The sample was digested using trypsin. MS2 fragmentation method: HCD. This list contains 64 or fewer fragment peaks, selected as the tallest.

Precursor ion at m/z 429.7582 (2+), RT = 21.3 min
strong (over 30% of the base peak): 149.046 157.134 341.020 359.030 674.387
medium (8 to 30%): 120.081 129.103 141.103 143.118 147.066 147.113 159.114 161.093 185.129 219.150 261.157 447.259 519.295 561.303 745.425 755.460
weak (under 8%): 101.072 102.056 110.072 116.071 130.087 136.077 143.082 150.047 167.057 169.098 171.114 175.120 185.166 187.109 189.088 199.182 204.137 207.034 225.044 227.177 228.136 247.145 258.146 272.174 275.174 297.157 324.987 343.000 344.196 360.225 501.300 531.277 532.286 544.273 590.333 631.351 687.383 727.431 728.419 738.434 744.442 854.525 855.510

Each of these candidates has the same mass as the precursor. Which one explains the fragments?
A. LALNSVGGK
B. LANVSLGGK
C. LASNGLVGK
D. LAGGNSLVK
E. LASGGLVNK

A

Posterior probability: 99%
Fragment assignments: y1 = 147.113 | y2 = 204.137 | y3 = 261.157 | y4 = 360.225 | y5 = 447.259 | y6 = 561.303 | y7 = 674.387 | y8 = 745.425 | b2 = 185.129 | y1-H2O = 129.103 | y1-NH3 = 130.087 | y2-NH3 = 187.109 | y6-NH3 = 544.273 | a2 = 157.134